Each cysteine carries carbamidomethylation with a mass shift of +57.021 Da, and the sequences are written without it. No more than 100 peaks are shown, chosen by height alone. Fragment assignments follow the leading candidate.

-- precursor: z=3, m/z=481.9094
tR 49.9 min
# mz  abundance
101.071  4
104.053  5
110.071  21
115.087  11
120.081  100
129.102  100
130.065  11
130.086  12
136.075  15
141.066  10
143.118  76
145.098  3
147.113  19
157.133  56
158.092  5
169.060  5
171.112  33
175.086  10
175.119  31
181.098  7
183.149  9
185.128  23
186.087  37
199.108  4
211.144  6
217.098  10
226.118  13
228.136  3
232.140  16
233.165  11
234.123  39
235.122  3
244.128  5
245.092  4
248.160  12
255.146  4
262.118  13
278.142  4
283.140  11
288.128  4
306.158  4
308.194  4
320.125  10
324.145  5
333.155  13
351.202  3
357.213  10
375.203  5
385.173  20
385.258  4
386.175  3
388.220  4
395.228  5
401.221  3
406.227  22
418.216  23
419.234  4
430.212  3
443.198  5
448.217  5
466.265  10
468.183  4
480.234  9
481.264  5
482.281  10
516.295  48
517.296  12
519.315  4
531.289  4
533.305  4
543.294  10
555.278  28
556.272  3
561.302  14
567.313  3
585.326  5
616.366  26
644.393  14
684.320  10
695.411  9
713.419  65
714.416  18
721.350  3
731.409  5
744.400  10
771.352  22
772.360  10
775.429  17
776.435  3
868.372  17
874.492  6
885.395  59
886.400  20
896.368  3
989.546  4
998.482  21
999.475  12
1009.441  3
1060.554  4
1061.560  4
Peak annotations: immonium F = 120.081; y7 = 885.395; a2 = 157.133; y1 = 175.119; y4 = 555.278; y3 = 418.216; b2 = 185.128; y6 = 771.352; y8 = 998.482; immonium H = 110.071; y7 iso1 = 886.400; y7-NH3 = 868.372; y2 = 232.140; int. ANF = 333.155; y5 = 684.320; y6 iso1 = 772.360; y1-NH3 = 158.092; int. NFI = 375.203; y7++ = 443.198; int. NSEH = 468.183; y4++ = 278.142
Likeliest peptide: IANFINSEHWGR (prob. 99%)
Modified residues: none
Monoisotopic mass: 1442.7055 Da
Backbone bonds with an ion: 9 of 11
Protein: Phosphatidylglycerol--prolipoprotein diacylglyceryl transferase (lgt, N0BEF8)
Protein positions: 151-162

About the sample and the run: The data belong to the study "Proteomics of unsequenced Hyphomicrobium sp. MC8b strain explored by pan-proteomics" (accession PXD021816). The sample was sourced from Hyphomicrobium sp. MC8b. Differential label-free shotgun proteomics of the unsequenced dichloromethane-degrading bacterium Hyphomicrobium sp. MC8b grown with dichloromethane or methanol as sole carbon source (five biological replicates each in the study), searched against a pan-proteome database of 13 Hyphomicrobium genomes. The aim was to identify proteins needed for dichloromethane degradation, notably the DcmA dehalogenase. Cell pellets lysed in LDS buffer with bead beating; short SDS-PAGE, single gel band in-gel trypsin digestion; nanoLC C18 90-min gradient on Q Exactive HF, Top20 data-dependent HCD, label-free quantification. Recorded for this sample: strain: MC8b; material: cells; medium: mineral minimal medium; time: exponential phase; genome: PRJEB40967. The proteins underwent trypsin digestion. Spectrometer: Q Exactive HF.